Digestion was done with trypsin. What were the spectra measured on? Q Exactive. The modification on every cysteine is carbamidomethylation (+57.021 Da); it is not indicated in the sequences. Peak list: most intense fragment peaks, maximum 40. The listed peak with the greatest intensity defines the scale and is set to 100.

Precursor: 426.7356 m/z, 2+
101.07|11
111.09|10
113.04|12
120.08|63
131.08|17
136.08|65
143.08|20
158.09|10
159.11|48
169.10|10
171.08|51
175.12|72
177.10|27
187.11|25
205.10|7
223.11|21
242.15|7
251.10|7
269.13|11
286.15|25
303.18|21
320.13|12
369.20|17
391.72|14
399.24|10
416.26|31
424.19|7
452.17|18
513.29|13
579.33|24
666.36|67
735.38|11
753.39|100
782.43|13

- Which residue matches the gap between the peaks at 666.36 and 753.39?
  The observed gap, 87.03, agrees with the residue mass of serine (S), 87.03.

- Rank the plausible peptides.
  1) VSSYLQR (99%)

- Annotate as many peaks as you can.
  y1 175.12, y2 303.18, y3 416.26, y4 579.33, y5 666.36, y6 753.39, b2 187.11, y1-NH3 158.09, y2-NH3 286.15, y3-NH3 399.24, y6-H2O 735.38, b2-H2O 169.10, a2 159.11, int SY-CO 223.11, int LQ 242.15, int SY 251.10, imm. Q 101.07, imm. Y 136.08

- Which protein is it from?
  Matrilin-3 (MATN3, O15232), residues 458 to 464.

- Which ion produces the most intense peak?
  The peak at m/z 753.39 is y6: the last 6 residues (SSYLQR), charge 1+.